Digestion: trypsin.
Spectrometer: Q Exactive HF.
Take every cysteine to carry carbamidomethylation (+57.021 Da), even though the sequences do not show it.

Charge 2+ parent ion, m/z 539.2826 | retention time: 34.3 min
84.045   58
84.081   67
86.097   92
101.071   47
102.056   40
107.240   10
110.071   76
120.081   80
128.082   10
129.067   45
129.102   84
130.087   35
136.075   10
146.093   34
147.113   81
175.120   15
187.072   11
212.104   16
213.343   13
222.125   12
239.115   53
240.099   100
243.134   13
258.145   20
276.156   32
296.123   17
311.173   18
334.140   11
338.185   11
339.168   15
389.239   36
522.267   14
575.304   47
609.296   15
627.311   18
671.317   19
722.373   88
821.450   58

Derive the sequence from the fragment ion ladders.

Neutral mass 1076.551 Da (precursor m/z 539.2826, 2+).

y series, reading in from the C-terminus, initial value water plus a proton (19.018):
y1 147.113: +128.095 = K
y2 276.156: +129.043 = E
y3 389.239: +113.083 = L/I
y? 575.304: +186.065 = a gap (could be W, or A + D, or E + G, in either order)
y? 722.373: +147.069 = F
y? 821.450: +99.077 = V
Subtract the last y ion from the whole peptide (MH+): 256.11 = tentatively Q + Q

From these steps alone: [256.11]VF[186.065]LEK. Any L could be I.

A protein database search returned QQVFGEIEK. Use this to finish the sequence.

256.11 Da is QQ, whose residues add up to 256.117.
186.065 Da is GE, whose residues add up to 186.064.
The peptide's calculated mass is 1076.550 Da.

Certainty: 0.99
Matched peaks: imm(E-H2O) 84.045, imm(K-NH3) 84.081, imm(L/I) 86.097, a1 101.071, imm(E) 102.056, imm(F) 120.081, y1-H2O 129.102, y1-NH3 130.087, y1 147.113, internal-GE 187.072, b2-H2O 239.115, b2-NH3 240.099, internal-EI 243.134, y2-H2O 258.145, y2 276.156, internal-FGE 334.140, b3-H2O 338.185, b3-NH3 339.168, y3 389.239, y5 575.304, b6-H2O 671.317, y6 722.373, y7 821.450